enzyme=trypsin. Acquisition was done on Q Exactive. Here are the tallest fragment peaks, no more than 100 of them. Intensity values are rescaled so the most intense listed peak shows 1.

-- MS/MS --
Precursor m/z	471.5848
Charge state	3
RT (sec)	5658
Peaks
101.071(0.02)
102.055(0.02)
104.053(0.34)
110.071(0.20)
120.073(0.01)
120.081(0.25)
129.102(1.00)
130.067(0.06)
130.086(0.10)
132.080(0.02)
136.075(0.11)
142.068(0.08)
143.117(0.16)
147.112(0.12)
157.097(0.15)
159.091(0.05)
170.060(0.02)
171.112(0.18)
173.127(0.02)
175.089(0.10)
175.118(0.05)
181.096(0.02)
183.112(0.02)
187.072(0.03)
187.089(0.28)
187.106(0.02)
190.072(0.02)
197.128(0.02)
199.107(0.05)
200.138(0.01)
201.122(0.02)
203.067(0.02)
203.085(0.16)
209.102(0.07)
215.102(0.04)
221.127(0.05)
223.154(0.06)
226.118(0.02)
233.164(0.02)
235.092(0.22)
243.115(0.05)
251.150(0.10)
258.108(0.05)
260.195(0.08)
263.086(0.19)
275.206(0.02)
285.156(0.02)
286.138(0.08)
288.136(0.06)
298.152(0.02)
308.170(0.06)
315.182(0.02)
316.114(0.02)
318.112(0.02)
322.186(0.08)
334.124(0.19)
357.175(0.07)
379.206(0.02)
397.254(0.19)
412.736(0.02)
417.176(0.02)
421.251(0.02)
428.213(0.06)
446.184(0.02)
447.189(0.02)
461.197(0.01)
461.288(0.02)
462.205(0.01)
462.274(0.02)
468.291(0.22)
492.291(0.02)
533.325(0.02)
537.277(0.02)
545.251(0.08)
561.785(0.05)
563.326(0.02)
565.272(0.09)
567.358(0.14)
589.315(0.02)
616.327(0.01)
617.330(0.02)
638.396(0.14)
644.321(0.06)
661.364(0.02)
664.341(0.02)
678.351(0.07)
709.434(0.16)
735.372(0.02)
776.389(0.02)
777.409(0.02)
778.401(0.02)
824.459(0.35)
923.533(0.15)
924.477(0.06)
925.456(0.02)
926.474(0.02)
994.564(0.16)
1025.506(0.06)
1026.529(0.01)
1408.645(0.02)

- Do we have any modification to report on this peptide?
  No.

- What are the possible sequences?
  GVMMAVDAAVAHLK
Conf.: almost certain, 99%
Other possibilities: n/a

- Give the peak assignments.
  104.05 immonium M, 110.07 immonium H, 129.10 a2, 130.09 y1-17, 143.12 AV-28 internal, 147.11 y1, 157.10 b2, 171.11 AV internal, 175.09 MA-28 internal, 187.07 DA internal, 187.11 VD-28 internal, 203.09 MA internal, 209.10 AH internal, 215.10 VD internal, 223.15 HL-28 internal, 235.09 MM-28 internal, 251.15 HL internal, 258.11 DAA internal, 260.20 y2, 263.09 MM internal, 286.14 AVD internal, 288.14 b3, 308.17 VAH internal, 322.19 AHL internal, 334.12 MMA internal, 357.18 AVDA internal, 379.21 AVAH internal, 397.25 y3, 412.74 y8^2, 417.18 MAVD internal, 421.25 VAHL internal, 462.27 y9^2, 468.29 y4, 567.36 y5, 638.40 y6, 678.35 y13^2, 709.43 y7, 824.46 y8, 923.53 y9, 994.56 y10
Probably mixed in: DKSDVVIPTFDEAWKK, 4+, precursor 470.25. Ions: 275.21 y2, 446.18 b4, 461.29 y3, 545.25 b5, 644.32 b6, 661.36 y5, 776.39 y6